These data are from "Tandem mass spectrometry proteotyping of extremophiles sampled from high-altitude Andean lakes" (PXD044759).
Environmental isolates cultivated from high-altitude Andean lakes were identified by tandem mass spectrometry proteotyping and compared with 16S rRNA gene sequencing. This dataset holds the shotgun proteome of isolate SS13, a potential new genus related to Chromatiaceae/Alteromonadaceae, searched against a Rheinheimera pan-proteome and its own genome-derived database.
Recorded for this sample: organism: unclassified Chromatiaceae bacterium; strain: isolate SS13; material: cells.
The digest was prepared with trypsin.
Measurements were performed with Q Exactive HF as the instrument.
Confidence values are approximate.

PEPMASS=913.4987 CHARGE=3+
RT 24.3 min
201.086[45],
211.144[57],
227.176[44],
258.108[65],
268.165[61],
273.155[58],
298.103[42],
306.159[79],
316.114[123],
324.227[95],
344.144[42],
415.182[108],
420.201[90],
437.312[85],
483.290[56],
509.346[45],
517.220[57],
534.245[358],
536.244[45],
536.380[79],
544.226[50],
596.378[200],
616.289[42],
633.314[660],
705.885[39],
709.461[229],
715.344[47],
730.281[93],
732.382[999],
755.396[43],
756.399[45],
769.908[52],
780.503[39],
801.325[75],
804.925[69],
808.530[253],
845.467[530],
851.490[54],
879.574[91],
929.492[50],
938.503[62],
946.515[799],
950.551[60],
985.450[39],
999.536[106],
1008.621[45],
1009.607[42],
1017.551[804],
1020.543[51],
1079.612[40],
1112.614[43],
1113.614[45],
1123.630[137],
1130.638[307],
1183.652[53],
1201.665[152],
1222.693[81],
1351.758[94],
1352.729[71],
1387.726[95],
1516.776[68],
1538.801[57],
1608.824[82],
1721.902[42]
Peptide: SGKPLLIVAEDVEGEALATLVVNNMR
Reliability: very high
Modifications: none
Formula: C119H204N32O39S
Monoisotopic mass: 2737.4684 Da
Precursor error: +2.1 ppm
Matched intensity: 88%
Bonds covered: 20 of 25
Peak identities: {"internal AE": 201.086, "internal PL": 211.144, "internal LL": 227.176, "internal GEA": 258.108, "b_3": 273.155, "internal AED-H2O": 298.103, "y_2": 306.159, "internal AED": 316.114, "internal PLL": 324.227, "internal EDV": 344.144, "internal VAED": 415.182, "y_3": 420.201, "internal PLLI": 437.312, "b_5": 483.290, "y_4-NH3": 517.220, "y_4": 534.245, "internal PLLIV": 536.380, "b_6": 596.378, "y_5-NH3": 616.289, "y_5": 633.314, "b_7": 709.461, "y_6-NH3": 715.344, "y_6": 732.382, "b_16++": 804.925, "b_8": 808.530, "y_7": 845.467, "b_9": 879.574, "y_8-NH3": 929.492, "b_19-H2O++": 938.503, "y_8": 946.515, "y_9-H2O": 999.536, "b_10": 1008.621, "y_9": 1017.551, "y_10-H2O": 1112.614, "y_10-NH3": 1113.614, "b_11": 1123.630, "y_10": 1130.638, "y_11-H2O": 1183.652, "y_11": 1201.665, "b_12": 1222.693, "b_13": 1351.758, "y_13": 1387.726, "y_14": 1516.776, "b_16": 1608.824, "b_17": 1721.902}